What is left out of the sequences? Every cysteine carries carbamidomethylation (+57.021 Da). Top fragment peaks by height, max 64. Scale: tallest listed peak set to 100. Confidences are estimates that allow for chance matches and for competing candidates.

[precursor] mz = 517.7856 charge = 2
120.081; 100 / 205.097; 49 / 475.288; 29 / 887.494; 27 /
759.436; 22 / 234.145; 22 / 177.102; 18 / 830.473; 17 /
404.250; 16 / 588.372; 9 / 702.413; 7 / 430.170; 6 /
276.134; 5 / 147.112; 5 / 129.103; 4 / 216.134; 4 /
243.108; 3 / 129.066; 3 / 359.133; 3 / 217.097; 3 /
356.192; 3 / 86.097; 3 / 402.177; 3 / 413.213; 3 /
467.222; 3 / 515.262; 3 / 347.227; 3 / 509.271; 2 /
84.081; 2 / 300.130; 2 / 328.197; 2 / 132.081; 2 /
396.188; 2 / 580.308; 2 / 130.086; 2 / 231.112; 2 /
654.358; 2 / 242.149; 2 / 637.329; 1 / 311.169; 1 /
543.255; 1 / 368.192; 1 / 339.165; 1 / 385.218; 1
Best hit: FGAGNIAGISK [0.99]
Mods: none
Theoretical neutral mass: 1033.5556 Da
Precursor mass error: +1.0 ppm
Cleavages seen: 10 of 10
Protein: Uncharacterized protein (SMACR_02856, A0A8S8ZPR3)
Protein positions: 26-36
Species: Sordaria macrospora
Order not shown by the fragments: none
Identified fragments:
* 84.081 = imm K-NH3
* 86.097 = imm L/I
* 120.081 = imm F
* 129.066 = int. GA
* 129.103 = y1-H2O+
* 130.086 = y1-NH3+
* 147.112 = y1+
* 177.102 = a2+
* 205.097 = b2+
* 216.134 = y2-H2O+
* 234.145 = y2+
* 242.149 = int. IAG
* 243.108 = int. AGN
* 276.134 = b3+
* 300.130 = int. GAGN
* 347.227 = y3+
* 356.192 = int. AGNI
* 404.250 = y4+
* 430.170 = b5-NH3+
* 475.288 = y5+
* 509.271 = parent-NH3++
* 543.255 = b6-NH3+
* 588.372 = y6+
* 702.413 = y7+
* 759.436 = y8+
* 830.473 = y9+
* 887.494 = y10+

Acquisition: Sample origin: Sordaria macrospora. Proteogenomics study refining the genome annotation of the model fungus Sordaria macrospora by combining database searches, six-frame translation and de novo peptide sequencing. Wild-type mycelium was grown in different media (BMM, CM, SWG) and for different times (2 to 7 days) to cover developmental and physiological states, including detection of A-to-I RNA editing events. Sample details: strain: R19027 (wild type); genotype: wild type; genome: PRJNA391581; material: mycelium; time: 7 days; medium: BMM liquid medium; method: trypsin digestion, pH 8. Digestion enzyme: trypsin.